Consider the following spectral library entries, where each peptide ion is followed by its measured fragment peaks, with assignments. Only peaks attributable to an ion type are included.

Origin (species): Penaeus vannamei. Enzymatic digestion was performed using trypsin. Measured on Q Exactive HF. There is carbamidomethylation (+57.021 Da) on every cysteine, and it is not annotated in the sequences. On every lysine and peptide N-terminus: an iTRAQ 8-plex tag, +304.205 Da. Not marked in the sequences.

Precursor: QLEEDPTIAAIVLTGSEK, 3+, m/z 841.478
157.134 (368)[IA-CO internal]  171.113 (408)[PT-CO internal]  181.097 (1261)[PT-H2O internal]  185.128 (1165)[IA internal]  185.165 (791)[IV-CO internal]
187.144 (333)[TI-CO internal]  199.108 (562)[PT internal]  213.160 (1055)[IV internal]  215.140 (802)[TI internal]  256.166 (1200)[IAA internal]
284.197 (504)[AIV internal]  305.210 (1437)[whole tag]  314.207 (427)[VLT internal]  355.232 (341)[AAIV internal]  383.227 (573)[PTIA internal]
433.268 (1802)[b1]  451.316 (5247)[y1]  454.267 (294)[PTIAA internal]  546.356 (996)[b2]  562.348 (409)[y2-H2O]
580.360 (1861)[y2]  667.392 (3191)[y3]  675.398 (1358)[b3]  706.404 (754)[y4-H2O]  724.412 (10000)[y4]
804.438 (1354)[b4]  807.450 (650)[y5-H2O]  825.459 (7478)[y5]  919.465 (6511)[b5]  938.544 (4542)[y6]
1016.515 (304)[b6]  1019.600 (631)[y7-H2O]  1037.613 (2375)[y7]  1099.554 (6731)[b7-H2O]  1117.565 (5967)[b7]
1150.693 (647)[y8]  1230.648 (1060)[b8]  1301.687 (1132)[b9]  1372.722 (3085)[b10]  1485.807 (718)[b11]
Certainty: 99%

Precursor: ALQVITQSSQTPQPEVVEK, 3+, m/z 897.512
101.071 (1585)[imm Q]  317.142 (990)[TQS internal]  326.170 (2297)[PEV internal]  376.245 (3891)[b1]  404.177 (906)[TQSS internal]
425.238 (812)[PEVV internal]  451.315 (6940)[y1]  489.329 (2524)[b2]  502.798 (3224)[y6 2+]  580.358 (4019)[y2]
617.389 (5946)[b3]  679.427 (4039)[y3]  716.458 (7454)[b4]  778.496 (2157)[y4]  829.542 (6770)[b5]
930.594 (1616)[b6]  1004.590 (10000)[y6]  1058.656 (1789)[b7]  1145.684 (1055)[b8]  1214.694 (887)[b9-H2O]
1229.700 (4686)[y8]  1360.763 (724)[b10]  1461.815 (827)[b11]
Certainty: 99%